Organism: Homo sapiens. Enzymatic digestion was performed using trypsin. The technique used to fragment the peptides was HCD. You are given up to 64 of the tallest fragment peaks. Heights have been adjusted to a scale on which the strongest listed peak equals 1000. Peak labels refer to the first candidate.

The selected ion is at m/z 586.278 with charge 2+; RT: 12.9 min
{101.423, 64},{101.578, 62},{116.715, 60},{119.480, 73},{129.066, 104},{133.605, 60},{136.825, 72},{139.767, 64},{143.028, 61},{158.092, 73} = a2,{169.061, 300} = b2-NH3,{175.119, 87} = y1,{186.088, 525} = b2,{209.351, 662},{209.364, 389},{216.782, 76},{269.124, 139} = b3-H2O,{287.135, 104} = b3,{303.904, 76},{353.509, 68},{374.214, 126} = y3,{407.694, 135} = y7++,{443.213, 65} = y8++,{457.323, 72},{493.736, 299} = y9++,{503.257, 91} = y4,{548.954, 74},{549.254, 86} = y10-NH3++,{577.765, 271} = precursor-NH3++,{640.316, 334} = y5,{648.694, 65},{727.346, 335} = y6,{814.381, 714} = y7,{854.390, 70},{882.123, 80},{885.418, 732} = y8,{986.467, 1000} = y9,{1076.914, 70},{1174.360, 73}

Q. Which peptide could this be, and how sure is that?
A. GQTASSHEQAR
How sure: very strong, 99%

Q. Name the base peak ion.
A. At m/z 986.467: y9, corresponding to the last 9 residues (TASSHEQAR), charge 1+.